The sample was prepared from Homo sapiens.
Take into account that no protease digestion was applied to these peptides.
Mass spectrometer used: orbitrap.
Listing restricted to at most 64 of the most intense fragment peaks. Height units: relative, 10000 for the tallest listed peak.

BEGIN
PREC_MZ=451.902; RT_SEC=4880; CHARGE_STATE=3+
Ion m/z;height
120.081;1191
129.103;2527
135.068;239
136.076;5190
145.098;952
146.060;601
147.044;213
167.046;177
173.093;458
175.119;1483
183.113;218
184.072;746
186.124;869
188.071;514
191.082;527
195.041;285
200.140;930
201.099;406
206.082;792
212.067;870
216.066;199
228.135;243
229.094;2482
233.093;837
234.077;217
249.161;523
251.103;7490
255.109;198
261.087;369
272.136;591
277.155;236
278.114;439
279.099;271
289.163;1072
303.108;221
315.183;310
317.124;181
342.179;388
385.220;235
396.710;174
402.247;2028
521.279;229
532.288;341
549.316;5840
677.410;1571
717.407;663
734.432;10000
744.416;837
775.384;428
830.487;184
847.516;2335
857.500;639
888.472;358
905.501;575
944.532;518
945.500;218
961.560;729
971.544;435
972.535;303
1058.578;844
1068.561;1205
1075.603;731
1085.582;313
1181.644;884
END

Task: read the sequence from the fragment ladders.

The precursor at m/z 451.902, charge 3+, has a neutral mass of 1352.684 Da.

y ions, from the C-terminus, starting at water plus a proton (19.018):
y1 175.119: +156.101 = R
y2 289.163: +114.044 = N
y3 402.247: +113.084 = L/I
y4 549.316: +147.069 = F
y5 677.410: +128.094 = K
y6 734.432: +57.022 = G
y7 847.516: +113.084 = L/I
y8 961.560: +114.044 = N
y9 1075.603: +114.043 = N
From: last y ion; to: whole peptide (MH+); difference: 278.09 = a gap consistent with D + Y, or M + M(+15.99)

That gives {278.09}NNLGKFLNR; these steps do not settle the rest. Each L may be isoleucine.

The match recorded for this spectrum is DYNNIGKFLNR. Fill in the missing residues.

Gap 278.09 -> DY (278.090)
Whole peptide: calculated 1352.684 Da, measured 1352.684.

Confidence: 99%
Fragment assignments:
immonium F	120.081
immonium Y	136.076
y1	175.119
int(GK)	186.124
int(NI-CO)	200.140
int(NN-CO)	201.099
int(NI)	228.135
int(NN)	229.094
a2	251.103
b2-H2O	261.087
y2-NH3	272.136
int(YN)	278.114
b2	279.099
y2	289.163
int(NNI)	342.179
y3-NH3	385.220
y3	402.247
y4-NH3	532.288
y4	549.316
y5	677.410
y6-NH3	717.407
y6	734.432
y7-NH3	830.487
y7	847.516
y8-NH3	944.532
y8	961.560
y9-NH3	1058.578
y9	1075.603